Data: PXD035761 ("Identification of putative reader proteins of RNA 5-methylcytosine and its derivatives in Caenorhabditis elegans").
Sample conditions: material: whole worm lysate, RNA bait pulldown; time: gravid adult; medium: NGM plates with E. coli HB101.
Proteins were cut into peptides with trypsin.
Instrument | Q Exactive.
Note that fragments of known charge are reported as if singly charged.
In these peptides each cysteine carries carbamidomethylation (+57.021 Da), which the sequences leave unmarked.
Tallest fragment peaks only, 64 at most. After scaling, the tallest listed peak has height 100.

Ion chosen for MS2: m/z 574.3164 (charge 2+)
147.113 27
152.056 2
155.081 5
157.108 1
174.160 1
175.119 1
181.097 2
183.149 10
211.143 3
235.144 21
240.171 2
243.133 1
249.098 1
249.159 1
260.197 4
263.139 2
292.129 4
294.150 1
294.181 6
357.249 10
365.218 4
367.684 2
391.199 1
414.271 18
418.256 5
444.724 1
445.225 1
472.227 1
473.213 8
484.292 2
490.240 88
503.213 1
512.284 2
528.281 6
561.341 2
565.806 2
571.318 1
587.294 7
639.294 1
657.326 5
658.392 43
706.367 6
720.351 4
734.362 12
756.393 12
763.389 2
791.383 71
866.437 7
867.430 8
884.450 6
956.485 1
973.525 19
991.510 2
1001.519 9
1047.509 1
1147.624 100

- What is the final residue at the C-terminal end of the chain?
  K, lysine.

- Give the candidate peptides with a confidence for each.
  {"RAFDPFGPIK": "99%"}

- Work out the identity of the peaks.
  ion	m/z
y1+	147.113
int. GP	155.081
int. PI-CO	183.149
int. PI	211.143
y2+	260.197
b5++	294.150
y3+	357.249
b6++	367.684
y4+	414.271
b8++	444.724
b8++ iso1	445.225
b4-H2O+	472.227
b4-NH3+	473.213
b4+	490.240
int. PFGPI	512.284
y5+	561.341
precursor-NH3++	565.806
b5+	587.294
y6+	658.392
a6+	706.367
b6+	734.362
y7-NH3+	756.393
a7+	763.389
b7+	791.383
a9+	973.525
b9+	1001.519
precursor+	1147.624

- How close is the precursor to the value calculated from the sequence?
  Using the theoretical m/z of 574.3166, one obtains an error of -0.3 ppm.

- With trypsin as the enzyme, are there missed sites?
  The peptide has 1, after R1.

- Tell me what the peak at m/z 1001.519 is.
  m/z 1001.519: b9+, the first 9 residues (RAFDPFGPI), charge 1+.

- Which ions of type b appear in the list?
  b4, b5, b6, b7, b8 and b9.